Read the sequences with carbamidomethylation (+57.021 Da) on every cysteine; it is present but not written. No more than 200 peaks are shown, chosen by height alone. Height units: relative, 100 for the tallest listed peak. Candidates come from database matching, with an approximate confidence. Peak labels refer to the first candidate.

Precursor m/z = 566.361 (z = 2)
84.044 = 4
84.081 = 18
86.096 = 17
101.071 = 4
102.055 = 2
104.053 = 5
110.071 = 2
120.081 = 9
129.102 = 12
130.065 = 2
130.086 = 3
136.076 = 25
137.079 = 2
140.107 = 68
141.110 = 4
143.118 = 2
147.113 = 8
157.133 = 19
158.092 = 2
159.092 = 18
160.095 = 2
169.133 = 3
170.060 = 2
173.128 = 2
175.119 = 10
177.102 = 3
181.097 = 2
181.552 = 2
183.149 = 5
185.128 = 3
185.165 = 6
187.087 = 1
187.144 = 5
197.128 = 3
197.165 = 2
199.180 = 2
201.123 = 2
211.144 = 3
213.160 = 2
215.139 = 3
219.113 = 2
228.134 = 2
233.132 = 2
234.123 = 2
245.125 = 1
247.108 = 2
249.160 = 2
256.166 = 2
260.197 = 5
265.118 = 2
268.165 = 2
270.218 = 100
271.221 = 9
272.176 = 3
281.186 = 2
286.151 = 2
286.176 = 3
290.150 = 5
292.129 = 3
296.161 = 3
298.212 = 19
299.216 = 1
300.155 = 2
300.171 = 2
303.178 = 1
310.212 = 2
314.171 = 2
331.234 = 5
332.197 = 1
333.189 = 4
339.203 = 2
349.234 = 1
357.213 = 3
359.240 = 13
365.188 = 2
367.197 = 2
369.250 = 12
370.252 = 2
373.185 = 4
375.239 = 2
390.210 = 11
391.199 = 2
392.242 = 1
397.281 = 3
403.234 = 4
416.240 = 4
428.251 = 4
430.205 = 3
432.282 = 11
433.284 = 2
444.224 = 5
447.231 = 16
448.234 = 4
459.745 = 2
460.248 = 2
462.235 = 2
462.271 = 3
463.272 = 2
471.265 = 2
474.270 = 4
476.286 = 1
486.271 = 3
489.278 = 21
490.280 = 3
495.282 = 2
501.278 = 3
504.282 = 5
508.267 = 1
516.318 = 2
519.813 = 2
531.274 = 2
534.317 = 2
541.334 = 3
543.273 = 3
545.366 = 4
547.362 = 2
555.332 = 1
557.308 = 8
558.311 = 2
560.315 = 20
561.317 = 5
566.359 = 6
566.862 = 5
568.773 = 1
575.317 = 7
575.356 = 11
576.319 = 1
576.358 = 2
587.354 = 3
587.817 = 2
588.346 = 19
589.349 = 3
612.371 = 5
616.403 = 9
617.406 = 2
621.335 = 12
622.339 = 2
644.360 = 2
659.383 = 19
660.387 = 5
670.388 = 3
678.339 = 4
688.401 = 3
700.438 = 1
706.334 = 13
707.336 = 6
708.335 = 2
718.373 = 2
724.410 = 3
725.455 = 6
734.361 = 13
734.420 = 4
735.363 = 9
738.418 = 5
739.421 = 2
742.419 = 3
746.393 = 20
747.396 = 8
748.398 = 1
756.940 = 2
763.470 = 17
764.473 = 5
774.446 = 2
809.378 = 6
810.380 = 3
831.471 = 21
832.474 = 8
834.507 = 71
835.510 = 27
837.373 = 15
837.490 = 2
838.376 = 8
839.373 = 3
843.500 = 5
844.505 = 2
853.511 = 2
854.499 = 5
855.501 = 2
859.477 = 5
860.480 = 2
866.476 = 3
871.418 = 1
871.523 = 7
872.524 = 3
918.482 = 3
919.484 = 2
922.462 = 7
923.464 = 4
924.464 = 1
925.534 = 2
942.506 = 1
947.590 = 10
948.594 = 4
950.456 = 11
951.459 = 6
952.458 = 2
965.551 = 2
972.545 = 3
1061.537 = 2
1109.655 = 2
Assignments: y1 +K at 147.113; y2 +I at 260.197; y3 +A at 331.234; y4 +T at 432.282; y5 +I at 545.366; y6 +A at 616.403; y7 +F at 763.470; y8 +A at 834.507; y9 +I at 947.590; b2 +K[+56.0262]I at 298.212; b3 +A at 369.250; b4 +F at 516.318; b5 +A at 587.354; b6 +I at 700.438; y1-H2O at 129.102; y1-NH3 at 130.086; b2-NH3 at 281.186; b7-H2O 2+ at 392.242; b8-NH3 2+ at 428.251; a1 at 157.133; a2 at 270.218; precursor 2+ at 566.359; internal-AIT-H2O at 268.165; internal-AIT at 286.176; internal-AFA at 290.150; internal-IAF at 332.197; internal-AITA at 357.213; internal-IAFA at 403.234; imm K-NH3 at 84.081; imm L/I at 86.096; imm F at 120.081; a2 13C at 271.221; b2 13C at 299.216; b3 13C at 370.252; y4 13C at 433.284; precursor 2+ 13C at 566.862; y6 13C at 617.406; y7 13C at 764.473; y8 13C at 835.510; y9 13C at 948.594
Putative IDs:
1. K[+56.0262]IAFAITAIK (0.90)
Formula: C55H94N12O13; Matched intensity: 36%; Bonds covered: 9 of 9; Measured neutral mass: 1130.707 Da

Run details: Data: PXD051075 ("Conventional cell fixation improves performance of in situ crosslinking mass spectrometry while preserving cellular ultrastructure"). Species in the dataset: Escherichia coli and Homo sapiens. The study tests whether pre-fixing cells with 4% formaldehyde, optionally followed by Triton X-100 permeabilization, preserves cell structure and improves in situ protein labeling and crosslinking for crosslinking mass spectrometry. These runs are monovalent NHS-ester labeling experiments in A549 lung carcinoma cells, comparing live cells with formaldehyde-fixed and fixed plus permeabilized cells, to measure the percent of the proteome labeled. Digestion protease: trypsin. Tandem mass spectra were obtained on Orbitrap Eclipse by means of HCD fragmentation.